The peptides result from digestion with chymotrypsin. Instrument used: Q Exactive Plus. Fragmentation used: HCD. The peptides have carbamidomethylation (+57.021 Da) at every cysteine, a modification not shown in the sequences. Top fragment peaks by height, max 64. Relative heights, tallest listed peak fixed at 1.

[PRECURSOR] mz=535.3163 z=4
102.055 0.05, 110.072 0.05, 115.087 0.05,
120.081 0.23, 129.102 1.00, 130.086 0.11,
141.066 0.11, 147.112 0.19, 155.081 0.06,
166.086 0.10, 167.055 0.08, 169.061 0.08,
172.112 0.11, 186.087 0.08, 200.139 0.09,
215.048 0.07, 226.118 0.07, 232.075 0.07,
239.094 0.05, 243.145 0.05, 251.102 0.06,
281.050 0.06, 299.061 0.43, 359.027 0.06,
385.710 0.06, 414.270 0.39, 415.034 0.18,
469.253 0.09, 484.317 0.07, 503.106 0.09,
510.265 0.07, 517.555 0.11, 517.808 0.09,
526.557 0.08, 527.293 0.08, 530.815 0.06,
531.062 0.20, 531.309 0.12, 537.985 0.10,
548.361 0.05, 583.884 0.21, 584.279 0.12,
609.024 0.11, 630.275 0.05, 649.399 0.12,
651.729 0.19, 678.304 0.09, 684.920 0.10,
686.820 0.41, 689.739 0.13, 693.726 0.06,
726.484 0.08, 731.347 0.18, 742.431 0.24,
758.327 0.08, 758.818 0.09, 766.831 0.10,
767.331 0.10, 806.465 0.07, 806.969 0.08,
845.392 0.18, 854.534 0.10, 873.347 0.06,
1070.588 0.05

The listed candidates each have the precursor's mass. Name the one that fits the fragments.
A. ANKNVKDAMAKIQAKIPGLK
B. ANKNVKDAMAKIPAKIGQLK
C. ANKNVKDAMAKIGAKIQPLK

Answer: A (ANKNVKDAMAKIQAKIPGLK).

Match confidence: 0.99
Fragment assignments: {"y1-H2O": 129.102, "y4": 414.270, "y14++": 742.431, "y11++": 583.884, "precursor-NH3++++": 531.062, "y18+++": 651.729, "y1": 147.112, "y19+++": 689.739, "y12++": 649.399, "precursor-NH3++++ 13C": 531.309, "y17+++": 609.024, "y1-NH3": 130.086, "y19++++": 517.555, "y15+++": 537.985, "y8": 854.534, "y13++": 684.920, "y19++++ 13C": 517.808, "b15++ 13C": 806.969, "b2-NH3": 169.061, "b2": 186.087, "b5": 527.293, "y7": 726.484, "b15++": 806.465, "b5-NH3": 510.265, "y9++": 484.317, "b7++": 385.710, "precursor-H2O++++": 530.815, "y10++": 548.361}